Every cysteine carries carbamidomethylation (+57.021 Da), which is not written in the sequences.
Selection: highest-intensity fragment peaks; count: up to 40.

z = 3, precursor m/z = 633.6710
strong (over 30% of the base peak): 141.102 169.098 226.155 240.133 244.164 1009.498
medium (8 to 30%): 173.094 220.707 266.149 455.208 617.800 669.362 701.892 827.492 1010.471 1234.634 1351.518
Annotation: 244.164 y2, 669.362 y6, 1009.498 y9, 1234.634 y11, 226.155 y2-H2O, 240.133 b5-H2O++, 173.094 a2, 266.149 internal PAP
What it could be:
* AEKPAPAPKPENPAEQPK | 0.60
* another sequence or form | 0.40

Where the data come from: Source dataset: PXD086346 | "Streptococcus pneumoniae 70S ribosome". The material is from Streptococcus pneumoniae TIGR4. Recorded for this sample: strain: TIGR4; material: purified 70S ribosome; extract: in-gel trypsin digest, three gel slices. The digest was prepared with trypsin. Note that the instrument was Q Exactive HF.